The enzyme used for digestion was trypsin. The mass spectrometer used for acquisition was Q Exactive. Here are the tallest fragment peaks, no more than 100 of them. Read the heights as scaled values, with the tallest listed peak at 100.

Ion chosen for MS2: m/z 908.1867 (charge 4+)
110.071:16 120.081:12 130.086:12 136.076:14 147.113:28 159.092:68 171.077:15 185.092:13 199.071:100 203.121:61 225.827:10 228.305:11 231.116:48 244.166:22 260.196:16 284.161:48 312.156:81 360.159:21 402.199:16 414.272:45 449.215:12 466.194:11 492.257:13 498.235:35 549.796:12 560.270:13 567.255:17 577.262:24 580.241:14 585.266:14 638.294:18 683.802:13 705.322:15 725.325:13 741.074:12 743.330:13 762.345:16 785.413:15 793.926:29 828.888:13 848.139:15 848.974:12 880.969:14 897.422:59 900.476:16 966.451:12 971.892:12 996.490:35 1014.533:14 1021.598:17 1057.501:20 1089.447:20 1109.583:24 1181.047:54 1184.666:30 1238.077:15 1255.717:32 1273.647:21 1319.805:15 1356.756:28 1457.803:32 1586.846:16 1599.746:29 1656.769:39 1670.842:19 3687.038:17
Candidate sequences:
#1 (+26)-DGLWSASSQVVLPSSSAFQGPDDYLVC(cam)EVQHPK, 40%
Precursor neutral mass: 3628.718 Da
Peak labels: 199.071 (b2+) | 312.156 (b3+) | 159.092 (immonium W) | 897.422 (y7+) | 1181.047 (y21++) | 284.161 (a3+) | 1656.769 (y14+) | 996.490 (y8+) | 498.235 (b4+) | 1599.746 (y13+) | 147.113 (y1+) | 577.262 (internal PSSSAF) | 1109.583 (y9+) | 244.166 (y2+) | 1057.501 (b10+) | 638.294 (b6-H2O+) | 567.255 (b5-H2O+) | 402.199 (internal SSQV) | 110.071 (immonium H) | 171.077 (a2+) | 136.076 (immonium Y) | 585.266 (b5+) | 185.092 (internal PS) | 828.888 (y14++) | 725.325 (b7-H2O+) | 492.257 (y4-NH3+) | 743.330 (b7+) | 130.086 (y1-NH3+) | 449.215 (y7++) | 120.081 (immonium F) | 966.451 (y16++)